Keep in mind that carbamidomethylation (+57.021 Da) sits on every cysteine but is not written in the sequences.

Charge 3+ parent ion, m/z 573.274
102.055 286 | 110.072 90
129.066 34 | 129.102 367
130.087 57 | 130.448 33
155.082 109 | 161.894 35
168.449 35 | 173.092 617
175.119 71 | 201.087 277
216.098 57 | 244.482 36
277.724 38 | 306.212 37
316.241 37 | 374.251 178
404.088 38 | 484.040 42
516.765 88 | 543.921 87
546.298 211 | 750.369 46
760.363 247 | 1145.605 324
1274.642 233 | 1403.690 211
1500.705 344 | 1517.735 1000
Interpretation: AENEELRNTDGDKAR (confident)
Molecular formula: C67H112N24O29 | Theoretical neutral mass: 1716.8027 Da | Matched intensity: 75% | Bond coverage: 8 of 14 | Stretches of unproven order: A1-E2, R7-D10, G11-D12, K13-A14
Peak identities: 102.055 (Imm-E), 173.092 (a2), 175.119 (y1), 201.087 (b2), 216.098 (internal-NT), 374.251 (y3), 516.765 (y9(2+)), 546.298 (y5), 750.369 (y13-18(2+)), 1145.605 (y10), 1274.642 (y11), 1403.690 (y12), 1500.705 (y13-17), 1517.735 (y13)

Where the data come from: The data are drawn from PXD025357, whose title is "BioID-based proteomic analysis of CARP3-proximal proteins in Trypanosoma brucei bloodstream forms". Species of origin: Trypanosoma brucei. Experimental condition: material: cells; time: bloodstream form. The protease here was trypsin. Data acquired on Q Exactive. Where isotope peaks gave a fragment's charge, it was converted to its singly charged m/z.